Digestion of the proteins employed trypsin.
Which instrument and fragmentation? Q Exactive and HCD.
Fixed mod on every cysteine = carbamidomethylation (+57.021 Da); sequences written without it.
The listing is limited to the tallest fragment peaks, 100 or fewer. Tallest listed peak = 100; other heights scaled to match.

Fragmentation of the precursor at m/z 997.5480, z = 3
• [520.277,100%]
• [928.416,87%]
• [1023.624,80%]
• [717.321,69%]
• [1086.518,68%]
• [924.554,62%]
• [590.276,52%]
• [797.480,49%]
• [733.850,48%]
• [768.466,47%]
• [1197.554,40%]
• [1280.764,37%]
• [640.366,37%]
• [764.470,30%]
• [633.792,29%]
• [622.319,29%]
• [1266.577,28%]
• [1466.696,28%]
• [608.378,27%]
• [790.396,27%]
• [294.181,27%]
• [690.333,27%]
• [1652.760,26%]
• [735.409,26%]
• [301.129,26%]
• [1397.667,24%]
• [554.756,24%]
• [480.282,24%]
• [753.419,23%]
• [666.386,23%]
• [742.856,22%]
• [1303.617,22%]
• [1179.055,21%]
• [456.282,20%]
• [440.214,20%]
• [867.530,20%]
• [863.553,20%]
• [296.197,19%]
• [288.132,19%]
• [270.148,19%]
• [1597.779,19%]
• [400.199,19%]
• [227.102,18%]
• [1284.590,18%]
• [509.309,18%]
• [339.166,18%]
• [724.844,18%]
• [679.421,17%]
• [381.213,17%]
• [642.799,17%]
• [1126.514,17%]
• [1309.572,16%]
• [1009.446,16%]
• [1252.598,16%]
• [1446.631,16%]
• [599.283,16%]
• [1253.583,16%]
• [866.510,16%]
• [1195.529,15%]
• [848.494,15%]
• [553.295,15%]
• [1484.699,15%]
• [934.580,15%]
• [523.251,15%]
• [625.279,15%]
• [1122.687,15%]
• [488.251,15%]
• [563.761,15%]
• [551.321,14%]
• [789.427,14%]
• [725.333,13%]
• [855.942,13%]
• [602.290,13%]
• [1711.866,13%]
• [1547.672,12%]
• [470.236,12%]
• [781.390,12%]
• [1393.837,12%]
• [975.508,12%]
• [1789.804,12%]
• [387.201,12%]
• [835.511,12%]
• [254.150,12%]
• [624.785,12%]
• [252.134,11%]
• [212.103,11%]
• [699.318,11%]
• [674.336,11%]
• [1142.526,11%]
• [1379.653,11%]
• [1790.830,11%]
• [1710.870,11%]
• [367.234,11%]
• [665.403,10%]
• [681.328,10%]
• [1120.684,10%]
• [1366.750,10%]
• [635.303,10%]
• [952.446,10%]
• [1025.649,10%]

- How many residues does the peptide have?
  30 amino acid residues.

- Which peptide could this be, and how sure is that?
  HYVTTDPNPTASISILGTVVGVKPSPVVAA
Reliability: 99%

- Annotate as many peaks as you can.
  212.10 → int(PN)
296.20 → int(PVV)
301.13 → b2
367.23 → int(PVVA)
381.21 → int(PSPV)
400.20 → b3
456.28 → y5
480.28 → int(PSPVV)
551.32 → int(PSPVVA)
554.76 → b10-H2O^2
563.76 → b10^2
590.28 → b11-H2O^2
599.28 → b11^2
602.29 → b5
633.79 → b12-H2O^2
640.37 → y7
642.80 → b12^2
690.33 → b13-H2O^2
699.32 → b6-H2O
717.32 → b6
733.85 → b14-H2O^2
742.86 → b14^2
768.47 → y8
790.40 → b15-H2O^2
797.48 → y17^2
855.94 → b16^2
867.53 → y9
924.55 → y10
928.42 → b8
975.51 → b19-H2O^2
1023.62 → y11
1122.69 → y12
1126.51 → b10
1197.55 → b11
1266.58 → b12-H2O
1280.76 → y14
1284.59 → b12
1379.65 → b13-H2O
1393.84 → y15
1397.67 → b13
1466.70 → b14-H2O
1484.70 → b14
1597.78 → b15
1710.87 → b16
1711.87 → b16+i

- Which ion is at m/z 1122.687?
  m/z 1122.687 = y12; the last 12 residues (VVGVKPSPVVAA), charge 1+.

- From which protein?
  Subtilisin-like protease SBT1.7 (SBT1.7, O65351, Arabidopsis thaliana), residues 459 to 488; it is shared, with other genes numbering 4.

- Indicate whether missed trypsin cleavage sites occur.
  Count: 0.

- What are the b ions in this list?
  b2, b3, b5, b6, b8, b10, b11, b12, b13, b14, b15 and b16.